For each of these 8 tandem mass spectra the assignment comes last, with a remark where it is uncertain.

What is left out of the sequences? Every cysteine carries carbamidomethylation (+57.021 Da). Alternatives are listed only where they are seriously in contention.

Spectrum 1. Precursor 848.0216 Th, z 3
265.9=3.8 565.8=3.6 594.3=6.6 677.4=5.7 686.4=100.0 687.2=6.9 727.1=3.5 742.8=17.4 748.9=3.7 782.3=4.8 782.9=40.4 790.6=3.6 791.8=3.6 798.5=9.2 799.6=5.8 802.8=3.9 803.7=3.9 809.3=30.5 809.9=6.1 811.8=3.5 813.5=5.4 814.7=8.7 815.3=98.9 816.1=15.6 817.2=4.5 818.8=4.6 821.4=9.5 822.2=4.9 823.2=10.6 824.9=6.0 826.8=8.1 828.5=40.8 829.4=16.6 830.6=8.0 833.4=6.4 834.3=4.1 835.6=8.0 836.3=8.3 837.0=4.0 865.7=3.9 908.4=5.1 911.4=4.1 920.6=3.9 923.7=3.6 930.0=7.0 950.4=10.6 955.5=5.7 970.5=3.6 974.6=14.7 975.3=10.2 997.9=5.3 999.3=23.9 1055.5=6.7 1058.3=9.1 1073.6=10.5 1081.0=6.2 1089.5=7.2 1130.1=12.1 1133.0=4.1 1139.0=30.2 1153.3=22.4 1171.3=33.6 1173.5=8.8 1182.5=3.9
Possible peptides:
1. TLS[Phospho]QSSESGTLPSGPPGHTM[Oxidation]EVSC, 0.40
2. TLSQS[Phospho]SESGTLPSGPPGHTM[Oxidation]EVSC, 0.20
3. T[Phospho]LSQSSESGTLPSGPPGHTM[Oxidation]EVSC, 0.20
4. TLSQSS[Phospho]ESGTLPSGPPGHTM[Oxidation]EVSC, 0.10
These differ only in where the modification sits.
Taxon: Mus musculus
Annotation for the leading candidate:
265.9=3.8[y(2)] 565.8=3.6[unknown] 594.3=6.6[unknown] 677.4=5.7[unknown] 686.4=100.0[y(13)^2] 687.2=6.9[unknown] 727.1=3.5[unknown] 742.8=17.4[y(14)^2] 748.9=3.7[unknown] 782.3=4.8[unknown] 782.9=40.4[unknown] 790.6=3.6[unknown] 791.8=3.6[unknown] 798.5=9.2[unknown] 799.6=5.8[unknown] 802.8=3.9[unknown] 803.7=3.9[unknown] 809.3=30.5[unknown] 809.9=6.1[unknown] 811.8=3.5[unknown] 813.5=5.4[unknown] 814.7=8.7[unknown] 815.3=98.9[prec-98^3] 816.1=15.6[unknown] 817.2=4.5[unknown] 818.8=4.6[unknown] 821.4=9.5[unknown] 822.2=4.9[unknown] 823.2=10.6[b(17)-18^2] 824.9=6.0[unknown] 826.8=8.1[unknown] 828.5=40.8[unknown] 829.4=16.6[unknown] 830.6=8.0[unknown] 833.4=6.4[unknown] 834.3=4.1[unknown] 835.6=8.0[unknown] 836.3=8.3[unknown] 837.0=4.0[unknown] 865.7=3.9[unknown] 908.4=5.1[unknown] 911.4=4.1[unknown] 920.6=3.9[unknown] 923.7=3.6[unknown] 930.0=7.0[y(18)^2] 950.4=10.6[unknown] 955.5=5.7[unknown] 970.5=3.6[unknown] 974.6=14.7[unknown] 975.3=10.2[unknown] 997.9=5.3[unknown] 999.3=23.9[unknown] 1055.5=6.7[unknown] 1058.3=9.1[b(10)] 1073.6=10.5[unknown] 1081.0=6.2[unknown] 1089.5=7.2[b(21)^2] 1130.1=12.1[y(10) or b(22)-18^2] 1133.0=4.1[unknown] 1139.0=30.2[b(22)^2] 1153.3=22.4[b(11)-18] 1171.3=33.6[b(11)] 1173.5=8.8[b(23)-18^2] 1182.5=3.9[b(23)^2]

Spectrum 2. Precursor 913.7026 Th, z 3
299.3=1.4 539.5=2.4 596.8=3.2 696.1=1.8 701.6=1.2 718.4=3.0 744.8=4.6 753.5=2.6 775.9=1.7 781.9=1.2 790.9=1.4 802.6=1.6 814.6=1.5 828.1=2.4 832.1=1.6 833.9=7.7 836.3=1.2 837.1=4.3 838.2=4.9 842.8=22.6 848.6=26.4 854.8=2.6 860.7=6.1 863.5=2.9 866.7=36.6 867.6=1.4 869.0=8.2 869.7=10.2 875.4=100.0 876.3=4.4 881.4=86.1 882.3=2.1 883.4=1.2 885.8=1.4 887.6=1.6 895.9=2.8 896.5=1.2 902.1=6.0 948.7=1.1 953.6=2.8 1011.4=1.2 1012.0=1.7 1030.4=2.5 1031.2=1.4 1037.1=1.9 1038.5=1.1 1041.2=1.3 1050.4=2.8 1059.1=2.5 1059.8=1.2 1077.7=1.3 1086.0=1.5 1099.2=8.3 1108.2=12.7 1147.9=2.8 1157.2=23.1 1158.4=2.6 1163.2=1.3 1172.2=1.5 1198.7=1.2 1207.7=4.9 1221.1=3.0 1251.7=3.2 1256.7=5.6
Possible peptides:
1. NLAKPGVTSTS[Phospho]DS[Phospho]EDEDDQEGEKK, 0.65
2. NLAKPGVTS[Phospho]TSDS[Phospho]EDEDDQEGEKK, 0.20
3. NLAKPGVTST[Phospho]SDS[Phospho]EDEDDQEGEKK, 0.05
4. NLAKPGVT[Phospho]STSDS[Phospho]EDEDDQEGEKK, 0.05
These differ only in where the modification sits.
Taxon: Mus musculus
Annotation for the leading candidate:
299.3=1.4[unknown] 539.5=2.4[y(9)^2] 596.8=3.2[y(10)^2] 696.1=1.8[unknown] 701.6=1.2[unknown] 718.4=3.0[y(6)] 744.8=4.6[y(12)^2] 753.5=2.6[unknown] 775.9=1.7[unknown] 781.9=1.2[unknown] 790.9=1.4[unknown] 802.6=1.6[unknown] 814.6=1.5[unknown] 828.1=2.4[unknown] 832.1=1.6[unknown] 833.9=7.7[unknown] 836.3=1.2[unknown] 837.1=4.3[y(14)-98^2] 838.2=4.9[unknown] 842.8=22.6[unknown] 848.6=26.4[unknown] 854.8=2.6[unknown] 860.7=6.1[unknown] 863.5=2.9[unknown] 866.7=36.6[unknown] 867.6=1.4[unknown] 869.0=8.2[unknown] 869.7=10.2[unknown] 875.4=100.0[unknown] 876.3=4.4[unknown] 881.4=86.1[prec-98^3] 882.3=2.1[unknown] 883.4=1.2[unknown] 885.8=1.4[unknown] 887.6=1.6[unknown] 895.9=2.8[unknown] 896.5=1.2[unknown] 902.1=6.0[unknown] 948.7=1.1[unknown] 953.6=2.8[unknown] 1011.4=1.2[unknown] 1012.0=1.7[unknown] 1030.4=2.5[y(17)^2] 1031.2=1.4[unknown] 1037.1=1.9[unknown] 1038.5=1.1[unknown] 1041.2=1.3[unknown] 1050.4=2.8[unknown] 1059.1=2.5[unknown] 1059.8=1.2[unknown] 1077.7=1.3[unknown] 1086.0=1.5[unknown] 1099.2=8.3[unknown] 1108.2=12.7[y(20)-98^2 or y(19)^2] 1147.9=2.8[unknown] 1157.2=23.1[y(20)^2] 1158.4=2.6[unknown] 1163.2=1.3[unknown] 1172.2=1.5[unknown] 1198.7=1.2[unknown] 1207.7=4.9[y(22)-98^2] 1221.1=3.0[y(21)^2] 1251.7=3.2[b(12)] 1256.7=5.6[y(22)^2]

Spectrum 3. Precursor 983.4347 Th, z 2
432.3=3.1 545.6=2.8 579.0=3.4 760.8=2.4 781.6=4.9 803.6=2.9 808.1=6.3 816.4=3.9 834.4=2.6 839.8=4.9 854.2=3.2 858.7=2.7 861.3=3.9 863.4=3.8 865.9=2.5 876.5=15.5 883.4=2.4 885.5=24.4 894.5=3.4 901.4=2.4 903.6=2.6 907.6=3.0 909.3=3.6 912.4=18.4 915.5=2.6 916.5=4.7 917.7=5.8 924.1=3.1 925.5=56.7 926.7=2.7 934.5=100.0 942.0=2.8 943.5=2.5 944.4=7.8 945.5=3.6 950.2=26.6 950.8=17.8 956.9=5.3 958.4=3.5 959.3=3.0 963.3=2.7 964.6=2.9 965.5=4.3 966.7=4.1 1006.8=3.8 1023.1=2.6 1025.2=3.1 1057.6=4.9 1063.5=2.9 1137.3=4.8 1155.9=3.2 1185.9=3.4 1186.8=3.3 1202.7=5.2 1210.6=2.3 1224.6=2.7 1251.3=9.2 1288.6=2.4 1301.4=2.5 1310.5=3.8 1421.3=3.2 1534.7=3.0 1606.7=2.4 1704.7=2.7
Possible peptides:
1. SLSTS[Phospho]GES[Phospho]LYHVLGLDK, 0.40
2. SLST[Phospho]SGES[Phospho]LYHVLGLDK, 0.30
3. SLS[Phospho]TSGES[Phospho]LYHVLGLDK, 0.15
4. SLST[Phospho]S[Phospho]GESLYHVLGLDK, 0.05
These differ only in where the modification sits.
Taxon: Mus musculus
Annotation for the leading candidate:
432.3=3.1[y(4)] 545.6=2.8[unknown] 579.0=3.4[unknown] 760.8=2.4[unknown] 781.6=4.9[y(7)] 803.6=2.9[unknown] 808.1=6.3[unknown] 816.4=3.9[unknown] 834.4=2.6[unknown] 839.8=4.9[y(14)^2] 854.2=3.2[unknown] 858.7=2.7[unknown] 861.3=3.9[unknown] 863.4=3.8[unknown] 865.9=2.5[unknown] 876.5=15.5[unknown] 883.4=2.4[y(15)^2] 885.5=24.4[unknown] 894.5=3.4[unknown] 901.4=2.4[unknown] 903.6=2.6[unknown] 907.6=3.0[unknown] 909.3=3.6[b(8)] 912.4=18.4[unknown] 915.5=2.6[unknown] 916.5=4.7[unknown] 917.7=5.8[unknown] 924.1=3.1[unknown] 925.5=56.7[unknown] 926.7=2.7[unknown] 934.5=100.0[prec-98^2] 942.0=2.8[unknown] 943.5=2.5[unknown] 944.4=7.8[y(8)] 945.5=3.6[y(8) 13C] 950.2=26.6[unknown] 950.8=17.8[unknown] 956.9=5.3[unknown] 958.4=3.5[unknown] 959.3=3.0[unknown] 963.3=2.7[unknown] 964.6=2.9[unknown] 965.5=4.3[unknown] 966.7=4.1[unknown] 1006.8=3.8[unknown] 1023.1=2.6[unknown] 1025.2=3.1[unknown] 1057.6=4.9[y(9)] 1063.5=2.9[unknown] 1137.3=4.8[unknown] 1155.9=3.2[unknown] 1185.9=3.4[unknown] 1186.8=3.3[unknown] 1202.7=5.2[unknown] 1210.6=2.3[unknown] 1224.6=2.7[unknown] 1251.3=9.2[unknown] 1288.6=2.4[unknown] 1301.4=2.5[unknown] 1310.5=3.8[unknown] 1421.3=3.2[unknown] 1534.7=3.0[b(13)] 1606.7=2.4[b(15)-98] 1704.7=2.7[b(15)]

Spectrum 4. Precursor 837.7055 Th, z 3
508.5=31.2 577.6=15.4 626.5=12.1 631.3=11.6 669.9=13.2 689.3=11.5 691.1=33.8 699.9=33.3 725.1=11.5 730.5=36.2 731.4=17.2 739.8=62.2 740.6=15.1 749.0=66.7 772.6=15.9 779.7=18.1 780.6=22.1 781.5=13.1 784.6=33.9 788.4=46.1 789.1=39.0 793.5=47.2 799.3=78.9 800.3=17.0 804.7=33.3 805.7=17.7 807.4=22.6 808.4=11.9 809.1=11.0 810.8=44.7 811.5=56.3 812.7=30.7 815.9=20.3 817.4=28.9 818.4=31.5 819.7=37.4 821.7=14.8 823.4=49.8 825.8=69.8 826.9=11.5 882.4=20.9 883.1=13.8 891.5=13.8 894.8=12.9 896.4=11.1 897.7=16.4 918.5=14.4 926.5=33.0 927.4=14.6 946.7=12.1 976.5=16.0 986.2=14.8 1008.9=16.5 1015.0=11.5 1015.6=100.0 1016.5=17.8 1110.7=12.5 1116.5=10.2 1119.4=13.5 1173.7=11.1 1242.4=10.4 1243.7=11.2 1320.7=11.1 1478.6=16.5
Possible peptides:
1. SRS[Phospho]LSNSNPDISGTPTSPDDEVR, 0.30
2. SRSLS[Phospho]NSNPDISGTPTSPDDEVR, 0.30
3. S[Phospho]RSLSNSNPDISGTPTSPDDEVR, 0.25
4. SRSLSNS[Phospho]NPDISGTPTSPDDEVR, 0.10
These differ only in where the modification sits.
Taxon: Mus musculus
Annotation for the leading candidate:
508.5=31.2[y(9)^2] 577.6=15.4[b(11)-98^2] 626.5=12.1[b(11)^2] 631.3=11.6[unknown] 669.9=13.2[b(12)^2] 689.3=11.5[unknown] 691.1=33.8[unknown] 699.9=33.3[b(14)-98^2] 725.1=11.5[unknown] 730.5=36.2[y(6)] 731.4=17.2[y(6) 13C] 739.8=62.2[unknown] 740.6=15.1[unknown] 749.0=66.7[b(14)^2] 772.6=15.9[unknown] 779.7=18.1[unknown] 780.6=22.1[unknown] 781.5=13.1[unknown] 784.6=33.9[unknown] 788.4=46.1[unknown] 789.1=39.0[unknown] 793.5=47.2[y(15)^2] 799.3=78.9[b(16)-98^2] 800.3=17.0[unknown] 804.7=33.3[unknown] 805.7=17.7[unknown] 807.4=22.6[unknown] 808.4=11.9[unknown] 809.1=11.0[unknown] 810.8=44.7[unknown] 811.5=56.3[unknown] 812.7=30.7[unknown] 815.9=20.3[unknown] 817.4=28.9[y(7)] 818.4=31.5[unknown] 819.7=37.4[unknown] 821.7=14.8[unknown] 823.4=49.8[unknown] 825.8=69.8[unknown] 826.9=11.5[unknown] 882.4=20.9[unknown] 883.1=13.8[unknown] 891.5=13.8[unknown] 894.8=12.9[unknown] 896.4=11.1[unknown] 897.7=16.4[unknown] 918.5=14.4[y(8)] 926.5=33.0[b(8)] 927.4=14.6[b(8) 13C] 946.7=12.1[unknown] 976.5=16.0[unknown] 986.2=14.8[unknown] 1008.9=16.5[unknown] 1015.0=11.5[unknown] 1015.6=100.0[y(9)] 1016.5=17.8[y(9) 13C] 1110.7=12.5[unknown] 1116.5=10.2[y(10)] 1119.4=13.5[unknown] 1173.7=11.1[y(11)] 1242.4=10.4[unknown] 1243.7=11.2[y(12)-17] 1320.7=11.1[unknown] 1478.6=16.5[unknown]

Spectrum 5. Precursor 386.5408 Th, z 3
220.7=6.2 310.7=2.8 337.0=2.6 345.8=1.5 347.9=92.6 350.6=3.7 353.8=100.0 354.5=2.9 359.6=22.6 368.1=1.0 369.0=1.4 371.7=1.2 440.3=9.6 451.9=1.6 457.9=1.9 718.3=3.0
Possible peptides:
1. RVPS[Phospho]PTPVPK, 0.85
2. RVPSPT[Phospho]PVPK, 0.05
These differ only in where the modification sits.
Modified residues: phosphorylation on S4 | Taxon: Mus musculus
Annotation for the leading candidate:
220.7=6.2[y(4)^2] 310.7=2.8[unknown] 337.0=2.6[unknown] 345.8=1.5[unknown] 347.9=92.6[unknown] 350.6=3.7[b(6)-18^2] 353.8=100.0[prec-98^3] 354.5=2.9[y(7)-98^2] 359.6=22.6[b(6)^2 or b(7)-98^2] 368.1=1.0[unknown] 369.0=1.4[unknown] 371.7=1.2[unknown] 440.3=9.6[y(4)] 451.9=1.6[unknown] 457.9=1.9[unknown] 718.3=3.0[b(6)]

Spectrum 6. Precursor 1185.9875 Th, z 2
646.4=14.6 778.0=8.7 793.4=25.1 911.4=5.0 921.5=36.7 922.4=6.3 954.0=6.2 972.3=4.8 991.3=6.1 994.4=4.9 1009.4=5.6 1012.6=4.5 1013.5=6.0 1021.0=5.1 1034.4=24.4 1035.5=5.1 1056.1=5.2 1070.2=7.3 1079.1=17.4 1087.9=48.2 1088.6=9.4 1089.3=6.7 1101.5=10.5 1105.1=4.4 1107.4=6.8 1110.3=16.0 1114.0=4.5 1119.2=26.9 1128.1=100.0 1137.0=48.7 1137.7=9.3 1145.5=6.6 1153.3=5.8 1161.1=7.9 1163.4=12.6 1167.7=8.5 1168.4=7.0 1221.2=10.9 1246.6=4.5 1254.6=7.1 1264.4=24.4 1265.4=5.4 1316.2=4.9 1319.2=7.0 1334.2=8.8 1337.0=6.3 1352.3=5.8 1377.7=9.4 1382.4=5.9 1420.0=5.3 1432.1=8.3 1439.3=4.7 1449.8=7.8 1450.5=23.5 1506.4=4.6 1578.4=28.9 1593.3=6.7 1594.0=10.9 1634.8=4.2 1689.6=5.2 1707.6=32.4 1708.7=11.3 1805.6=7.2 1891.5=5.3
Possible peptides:
1. SGSS[Phospho]S[Phospho]PDSEITELKFPSISQD, 0.45
2. SGS[Phospho]SS[Phospho]PDSEITELKFPSISQD, 0.30
3. SGS[Phospho]S[Phospho]SPDSEITELKFPSISQD, 0.10
4. SGSSS[Phospho]PDS[Phospho]EITELKFPSISQD, 0.05
These differ only in where the modification sits.
Taxon: Mus musculus
Annotation for the leading candidate:
646.4=14.6[y(6)] 778.0=8.7[b(7)] 793.4=25.1[y(7)] 911.4=5.0[unknown] 921.5=36.7[y(8)] 922.4=6.3[y(8) 13C] 954.0=6.2[unknown] 972.3=4.8[unknown] 991.3=6.1[unknown] 994.4=4.9[unknown] 1009.4=5.6[b(10)-98] 1012.6=4.5[unknown] 1013.5=6.0[unknown] 1021.0=5.1[unknown] 1034.4=24.4[y(9)] 1035.5=5.1[y(9) 13C] 1056.1=5.2[unknown] 1070.2=7.3[unknown] 1079.1=17.4[unknown] 1087.9=48.2[unknown] 1088.6=9.4[unknown] 1089.3=6.7[b(10)-18] 1101.5=10.5[unknown] 1105.1=4.4[unknown] 1107.4=6.8[b(10)] 1110.3=16.0[b(11)-98] 1114.0=4.5[y(19)^2] 1119.2=26.9[unknown] 1128.1=100.0[unknown] 1137.0=48.7[prec-98^2] 1137.7=9.3[unknown] 1145.5=6.6[y(10)-18] 1153.3=5.8[unknown] 1161.1=7.9[unknown] 1163.4=12.6[y(10)] 1167.7=8.5[unknown] 1168.4=7.0[unknown] 1221.2=10.9[unknown] 1246.6=4.5[y(11)-18] 1254.6=7.1[unknown] 1264.4=24.4[y(11)] 1265.4=5.4[y(11) 13C] 1316.2=4.9[unknown] 1319.2=7.0[b(12)-18] 1334.2=8.8[unknown] 1337.0=6.3[unknown] 1352.3=5.8[b(13)-98] 1377.7=9.4[y(12)] 1382.4=5.9[unknown] 1420.0=5.3[unknown] 1432.1=8.3[unknown] 1439.3=4.7[unknown] 1449.8=7.8[unknown] 1450.5=23.5[b(13)] 1506.4=4.6[unknown] 1578.4=28.9[b(14)] 1593.3=6.7[unknown] 1594.0=10.9[y(14)] 1634.8=4.2[unknown] 1689.6=5.2[unknown] 1707.6=32.4[b(15)-18] 1708.7=11.3[unknown] 1805.6=7.2[unknown] 1891.5=5.3[b(17)-18]

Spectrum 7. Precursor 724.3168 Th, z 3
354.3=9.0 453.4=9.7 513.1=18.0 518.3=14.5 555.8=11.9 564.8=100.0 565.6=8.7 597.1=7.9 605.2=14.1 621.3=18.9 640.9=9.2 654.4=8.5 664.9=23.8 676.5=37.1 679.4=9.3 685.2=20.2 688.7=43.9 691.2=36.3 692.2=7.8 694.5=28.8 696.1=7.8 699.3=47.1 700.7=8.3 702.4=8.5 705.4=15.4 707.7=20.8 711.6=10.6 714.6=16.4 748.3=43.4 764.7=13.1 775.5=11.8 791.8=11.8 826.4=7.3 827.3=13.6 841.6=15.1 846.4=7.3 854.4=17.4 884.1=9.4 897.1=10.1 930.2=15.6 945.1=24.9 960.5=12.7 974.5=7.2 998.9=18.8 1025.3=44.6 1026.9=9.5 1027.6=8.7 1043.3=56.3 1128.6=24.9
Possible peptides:
1. ACS[Phospho]DSLESIPAGQVASDDLR, 0.55
2. ACSDS[Phospho]LESIPAGQVASDDLR, 0.35
These differ only in where the modification sits.
Taxon: Mus musculus
Annotation for the leading candidate:
354.3=9.0[unknown] 453.4=9.7[unknown] 513.1=18.0[unknown] 518.3=14.5[y(4)] 555.8=11.9[unknown] 564.8=100.0[y(11)^2] 565.6=8.7[unknown] 597.1=7.9[b(11)-18^2] 605.2=14.1[y(5)] 621.3=18.9[y(12)^2] 640.9=9.2[unknown] 654.4=8.5[unknown] 664.9=23.8[y(13)^2] 676.5=37.1[y(6)] 679.4=9.3[unknown] 685.2=20.2[unknown] 688.7=43.9[unknown] 691.2=36.3[unknown] 692.2=7.8[unknown] 694.5=28.8[unknown] 696.1=7.8[b(6)-18] 699.3=47.1[b(13)^2 or b(14)-98^2] 700.7=8.3[unknown] 702.4=8.5[unknown] 705.4=15.4[unknown] 707.7=20.8[unknown] 711.6=10.6[unknown] 714.6=16.4[unknown] 748.3=43.4[b(14)^2] 764.7=13.1[unknown] 775.5=11.8[y(7)] 791.8=11.8[unknown] 826.4=7.3[unknown] 827.3=13.6[b(16)^2] 841.6=15.1[unknown] 846.4=7.3[unknown] 854.4=17.4[unknown] 884.1=9.4[unknown] 897.1=10.1[unknown] 930.2=15.6[b(8)] 945.1=24.9[unknown] 960.5=12.7[y(9)] 974.5=7.2[unknown] 998.9=18.8[b(19)^2] 1025.3=44.6[b(9)-18] 1026.9=9.5[unknown] 1027.6=8.7[unknown] 1043.3=56.3[b(9)] 1128.6=24.9[y(11)]

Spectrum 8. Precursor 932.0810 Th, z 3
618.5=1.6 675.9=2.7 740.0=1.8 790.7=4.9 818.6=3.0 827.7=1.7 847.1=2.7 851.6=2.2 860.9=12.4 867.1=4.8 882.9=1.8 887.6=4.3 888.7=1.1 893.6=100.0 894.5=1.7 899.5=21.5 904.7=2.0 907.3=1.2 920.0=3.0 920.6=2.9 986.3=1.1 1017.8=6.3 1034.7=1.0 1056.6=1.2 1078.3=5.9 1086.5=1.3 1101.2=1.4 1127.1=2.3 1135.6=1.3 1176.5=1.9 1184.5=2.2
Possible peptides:
1. ELALS[Phospho]S[Phospho]PEDLTQDFEELKREER, 0.90
Modified residues: phosphorylation on S5 and phosphorylation on S6 | Taxon: Mus musculus
Annotation:
618.5=1.6[unknown] 675.9=2.7[y(10)^2] 740.0=1.8[unknown] 790.7=4.9[y(12)^2] 818.6=3.0[unknown] 827.7=1.7[unknown] 847.1=2.7[y(13)^2] 851.6=2.2[y(20)^3] 860.9=12.4[unknown] 867.1=4.8[unknown] 882.9=1.8[unknown] 887.6=4.3[unknown] 888.7=1.1[unknown] 893.6=100.0[unknown] 894.5=1.7[unknown] 899.5=21.5[prec-98^3] 904.7=2.0[y(14)^2] 907.3=1.2[unknown] 920.0=3.0[unknown] 920.6=2.9[unknown] 986.3=1.1[unknown] 1017.8=6.3[y(16)^2] 1034.7=1.0[unknown] 1056.6=1.2[unknown] 1078.3=5.9[unknown] 1086.5=1.3[unknown] 1101.2=1.4[unknown] 1127.1=2.3[unknown] 1135.6=1.3[unknown] 1176.5=1.9[unknown] 1184.5=2.2[y(18)^2]

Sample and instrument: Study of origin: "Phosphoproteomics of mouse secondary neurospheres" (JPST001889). Origin (species): Mus musculus. The study asks whether chitinase-like protein 3 (CHIL3), secreted by endothelial colony-forming cells, acts as a niche factor for neural stem cells. Mouse secondary neurospheres were cultured with recombinant CHIL3 or with control medium plus FGF-2 and EGF for 3 or 7 days, and their phosphoproteomes were compared by label-free nanoLC-MS/MS. The peptides result from digestion with trypsin. The experiment used LTQ Orbitrap as its mass spectrometer. Low-resolution MS/MS; allow 0.5 m/z on fragment masses.